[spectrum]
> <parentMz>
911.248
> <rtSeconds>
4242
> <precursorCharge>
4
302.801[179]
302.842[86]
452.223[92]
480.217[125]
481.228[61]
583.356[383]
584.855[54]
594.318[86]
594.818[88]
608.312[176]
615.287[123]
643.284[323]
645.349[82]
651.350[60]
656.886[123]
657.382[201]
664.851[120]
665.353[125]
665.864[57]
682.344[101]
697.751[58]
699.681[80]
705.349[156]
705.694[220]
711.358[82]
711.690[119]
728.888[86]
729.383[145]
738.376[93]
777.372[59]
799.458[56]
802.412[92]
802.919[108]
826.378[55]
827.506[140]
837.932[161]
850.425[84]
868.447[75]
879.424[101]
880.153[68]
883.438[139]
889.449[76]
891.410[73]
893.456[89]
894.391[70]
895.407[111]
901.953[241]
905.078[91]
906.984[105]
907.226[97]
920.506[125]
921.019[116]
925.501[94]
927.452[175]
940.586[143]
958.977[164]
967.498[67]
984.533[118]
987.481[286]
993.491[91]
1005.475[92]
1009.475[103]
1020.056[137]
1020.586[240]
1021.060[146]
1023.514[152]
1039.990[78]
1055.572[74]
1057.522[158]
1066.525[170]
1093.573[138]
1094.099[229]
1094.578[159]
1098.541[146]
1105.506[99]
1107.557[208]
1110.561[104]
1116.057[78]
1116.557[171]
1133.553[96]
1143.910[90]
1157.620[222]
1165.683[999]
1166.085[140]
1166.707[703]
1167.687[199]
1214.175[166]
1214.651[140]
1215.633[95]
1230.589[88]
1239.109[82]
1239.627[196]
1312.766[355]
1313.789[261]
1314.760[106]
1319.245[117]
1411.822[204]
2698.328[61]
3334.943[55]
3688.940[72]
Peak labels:
  452.223 a4
  480.217 b4
  583.356 y10(2+)
  608.312 b10(2+)
  615.287 a5
  643.284 b5
  656.886 y11(2+)
  664.851 b11(2+)
  665.353 b11(2+) 13C
  682.344 b17(3+)
  711.358 b18(3+)
  711.690 b18(3+) 13C
  728.888 b12(2+)
  799.458 y14(2+)
  802.412 b13(2+)
  802.919 b13(2+) 13C
  827.506 y7
  837.932 b14(2+)
  850.425 b7-H2O
  868.447 b7
  893.456 b15-NH3(2+)
  901.953 b15(2+)
  906.984 precursor-NH3(4+)
  907.226 precursor-NH3(4+) 13C
  920.506 y16(2+)
  925.501 y24(3+)
  940.586 y8
  958.977 b16(2+)
  984.533 y17(2+)
  987.481 b8-H2O
  1005.475 b8
  1020.056 y18(2+)
  1057.522 b18-H2O(2+)
  1066.525 b18(2+)
  1107.557 b19-NH3(2+)
  1116.057 b19(2+)
  1116.557 b19(2+) 13C
  1157.620 y20(2+)
  1165.683 y10
  1214.175 y21(2+)
  1214.651 precursor(3+)
  1215.633 b10
  1239.109 b21(2+)
  1312.766 y11
  1319.245 y23(2+)
  1411.822 y12
Peptide candidates:
1. IDNHYPKHPILQFAQNQSVVFPQITVRNPLK (very strong, 99%)
Modified residues: none
Calculated monoisotopic mass: 3640.9631 Da
Explained intensity: 53%
Bond coverage: 18 of 30
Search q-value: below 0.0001
Precursor neutral mass: 3640.963 Da
Residues whose order the peaks leave open: I1-H4, P6-K7, P9-I10, P22-Q23, T25-K31

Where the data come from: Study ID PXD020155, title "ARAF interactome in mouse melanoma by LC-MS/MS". Material from Mus musculus was analysed. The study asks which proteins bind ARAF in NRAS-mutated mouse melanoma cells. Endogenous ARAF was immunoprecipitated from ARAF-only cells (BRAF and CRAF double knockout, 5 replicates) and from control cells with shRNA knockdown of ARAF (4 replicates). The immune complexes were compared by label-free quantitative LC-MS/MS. Sample details: strain: NRAS-mutated mouse melanoma cells; material: cultured melanoma cells; medium: HAM F-12 with 10% fetal bovine serum; extract: anti-ARAF immunoprecipitation, on-bead tryptic digest. The peptides come from proteins digested with trypsin. Run on Q Exactive HF-X, fragmented with HCD.